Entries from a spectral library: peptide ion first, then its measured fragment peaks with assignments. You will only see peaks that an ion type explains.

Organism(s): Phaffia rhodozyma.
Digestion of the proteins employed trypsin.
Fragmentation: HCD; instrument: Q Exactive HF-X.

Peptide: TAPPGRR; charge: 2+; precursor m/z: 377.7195
112.09 1% "immonium R-NH3"
145.10 18% "a2"
173.09 8% "b2"
175.12 13% "y1"
243.15 12% "y4++"
283.16 13% "y5-NH3++"
291.68 100% "y5++"
327.20 9% "y6++"
368.71 2% "parent-H2O++"
388.24 2% "y3"
408.23 6% "internal PPGR"
468.27 4% "y4-NH3"
485.29 18% "y4"
565.32 4% "y5-NH3"
582.35 14% "y5"
Match confidence: 99%

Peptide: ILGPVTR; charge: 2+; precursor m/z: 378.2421
155.08 4% "internal GP"
158.09 3% "y1-NH3"
175.12 12% "y1"
199.18 46% "a2"
227.18 12% "b2"
236.65 8% "y4++"
259.14 2% "y2-NH3"
265.16 3% "y5++"
276.17 3% "y2"
375.23 3% "y3"
472.29 10% "y4"
512.28 4% "y5-NH3"
529.31 100% "y5"
642.39 32% "y6"
Match confidence: 99%

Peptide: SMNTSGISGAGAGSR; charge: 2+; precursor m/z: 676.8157
175.12 17% "y1"
188.10 7% "internal NT-CO"
191.08 28% "a2"
198.09 7% "internal NT-H2O"
216.10 23% "internal NT"
219.08 29% "b2"
319.17 10% "y3"
333.12 8% "b3"
434.17 6% "b4"
447.23 18% "y5"
518.27 8% "y6"
558.77 7% "y13-H2O++"
560.21 7% "b6-H2O"
575.29 32% "y7"
662.32 100% "y8"
775.41 20% "y9"
832.43 59% "y10"
919.46 62% "y11"
1020.51 24% "y12"
1117.53 6% "y13-NH3"
1134.55 18% "y13"
Match confidence: 99%

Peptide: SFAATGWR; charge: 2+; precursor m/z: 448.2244
120.08 20% "immonium F"
175.12 12% "y1"
207.11 100% "a2"
235.11 31% "b2"
306.14 11% "b3"
418.22 7% "y3"
519.27 18% "y4"
590.30 30% "y5"
661.34 67% "y6"
Match confidence: 99%

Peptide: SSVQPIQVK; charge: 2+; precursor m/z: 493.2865
129.10 37% "y1-H2O"
130.09 11% "y1-NH3"
147.08 13% "a2"
147.11 15% "y1"
175.07 18% "b2"
256.13 36% "b3-H2O"
339.20 28% "internal QPI"
374.24 11% "y3"
438.27 9% "internal VQPI"
584.38 100% "y5"
695.41 34% "y6-NH3"
Match confidence: 99%

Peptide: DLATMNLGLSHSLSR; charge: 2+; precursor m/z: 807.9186
175.12 18% "y1"
201.12 51% "a2"
229.12 68% "b2"
300.15 35% "b3"
383.19 30% "b4-H2O"
401.21 23% "b4"
462.27 17% "y4"
599.33 17% "y5"
686.36 41% "y6"
856.46 100% "y8"
969.55 33% "y9"
1083.59 52% "y10"
1214.63 24% "y11"
1315.68 17% "y12"
Match confidence: 99%